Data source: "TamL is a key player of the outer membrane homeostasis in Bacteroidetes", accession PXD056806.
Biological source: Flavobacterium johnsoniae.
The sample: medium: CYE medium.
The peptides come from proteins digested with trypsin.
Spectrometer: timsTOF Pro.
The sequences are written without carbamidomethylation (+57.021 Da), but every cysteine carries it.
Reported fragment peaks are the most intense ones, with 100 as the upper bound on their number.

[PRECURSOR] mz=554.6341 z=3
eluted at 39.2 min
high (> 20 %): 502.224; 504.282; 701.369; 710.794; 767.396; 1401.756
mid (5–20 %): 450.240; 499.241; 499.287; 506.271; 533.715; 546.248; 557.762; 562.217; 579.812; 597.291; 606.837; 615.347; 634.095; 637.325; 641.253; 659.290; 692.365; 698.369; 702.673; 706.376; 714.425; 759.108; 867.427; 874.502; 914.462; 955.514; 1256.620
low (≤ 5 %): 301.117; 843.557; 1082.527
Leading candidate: FLDGQINELKDNKK [90%]
Molecular formula: C73H120N20O24
Monoisotopic mass: 1660.8784 Da
Cleavages seen: 5 of 13
Organism: Flavobacterium johnsoniae
Measured neutral mass: 1660.880 Da
Matched peaks:
301.117  int DGQ
504.282  y(4)
579.812  b(10)^2+
606.837  y(10)-17^2+
615.347  y(10)^2+
637.325  b(11)^2+
692.365  y(12)-18^2+
701.369  y(12)^2+
874.502  y(7)
1256.620  b(11)-17